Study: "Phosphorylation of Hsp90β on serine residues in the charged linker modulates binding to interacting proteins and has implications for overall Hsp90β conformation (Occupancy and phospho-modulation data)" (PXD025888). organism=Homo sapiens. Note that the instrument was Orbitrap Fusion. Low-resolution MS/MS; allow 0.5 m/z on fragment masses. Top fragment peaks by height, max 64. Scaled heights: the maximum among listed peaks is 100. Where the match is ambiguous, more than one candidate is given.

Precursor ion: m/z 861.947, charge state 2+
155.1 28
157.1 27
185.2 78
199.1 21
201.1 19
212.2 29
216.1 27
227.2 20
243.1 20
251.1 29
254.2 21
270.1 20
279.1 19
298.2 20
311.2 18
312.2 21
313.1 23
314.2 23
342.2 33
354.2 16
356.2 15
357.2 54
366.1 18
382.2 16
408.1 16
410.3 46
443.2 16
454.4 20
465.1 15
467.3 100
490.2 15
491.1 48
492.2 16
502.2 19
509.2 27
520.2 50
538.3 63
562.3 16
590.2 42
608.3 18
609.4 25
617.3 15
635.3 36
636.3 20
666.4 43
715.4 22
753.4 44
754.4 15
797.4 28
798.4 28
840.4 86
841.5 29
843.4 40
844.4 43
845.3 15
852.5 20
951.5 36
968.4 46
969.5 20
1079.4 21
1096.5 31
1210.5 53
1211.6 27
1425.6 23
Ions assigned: y1 at 155.1 | y2 at 212.2 | y3 at 313.1 | y4 at 410.3 | y5 at 467.3 | y6 at 538.3 | y8 at 666.4 | y9 at 753.4 | y10 at 840.4 | y11 at 968.4 | y12 at 1096.5 | y13 at 1210.5 | y15 at 1425.6 | b2 at 185.2 | b3 at 298.2 | y11-NH3 at 951.5 | a2 at 157.1 | a3 at 270.1 | a4 at 357.2 | y7 or b6-H2O at 609.4 | y9 isotope at 754.4 | y10 isotope at 841.5 | y11 isotope at 969.5 | y13 isotope at 1211.6
Candidate: LALSQNQQSSGAAGPTGK(+8.01)
Confidence in the match: 0.99
Share of listed intensity explained: 51%
Cleavages seen: 14 of 17
Protein match: Luc7-like protein 3 (LUC7L3, O95232)
Order not fixed by the main ion series: L1-A2, S4-Q5, G11-A12